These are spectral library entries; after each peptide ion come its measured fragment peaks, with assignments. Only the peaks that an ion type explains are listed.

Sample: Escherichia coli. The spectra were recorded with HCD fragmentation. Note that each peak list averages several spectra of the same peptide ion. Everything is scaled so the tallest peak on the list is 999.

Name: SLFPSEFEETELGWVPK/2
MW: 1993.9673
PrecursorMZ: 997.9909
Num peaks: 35
147.113 122 y1
157.098 68 int(PS-CO)
159.092 126 immonium W
167.082 57 int(PS-H2O)
173.129 360 a2
185.093 116 int(PS)
197.129 30 int(VP)
201.124 483 b2
217.083 30 int(SE)
217.135 59 int(FP-CO)
226.156 127 y2-H2O
244.167 999 y2
245.130 51 int(FP)
296.125 156 int(PSE-H2O)
314.135 165 int(PSE)
330.182 24 b3-H2O
332.161 31 int(FPS)
343.236 200 y3
348.193 78 b3
529.315 38 y4
586.338 141 y5
590.248 96 int(PSEFE)
699.422 93 y6
719.290 90 int(PSEFEE)
815.395 72 y14-H2O^2
824.401 264 y14^2
828.465 57 y7
897.936 117 y15^2
929.513 129 y8
1058.555 137 y9
1187.601 179 y10
1334.668 203 y11
1463.710 78 y12
1550.746 128 y13
1647.796 286 y14
Confidence: confident

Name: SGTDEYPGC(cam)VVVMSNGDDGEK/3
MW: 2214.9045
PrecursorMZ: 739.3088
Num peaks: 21
315.112 380 int(PGC(cam))
333.177 343 y3
414.180 374 int(PGC(cam)V)
448.204 311 y4
490.176 98 b5
513.248 287 int(PGC(cam)VV)
612.318 86 int(PGC(cam)VVV)
620.252 419 y6
635.229 210 b6-H2O
653.240 330 b6
734.296 315 y7
821.327 999 y8
822.320 377 y8 iso1
935.339 75 y9-NH3
952.366 821 y9
967.347 386 b9
1048.398 168 b10-H2O
1051.437 735 y10
1066.413 468 b10
1150.496 180 y11
1165.480 158 b11
Confidence: confident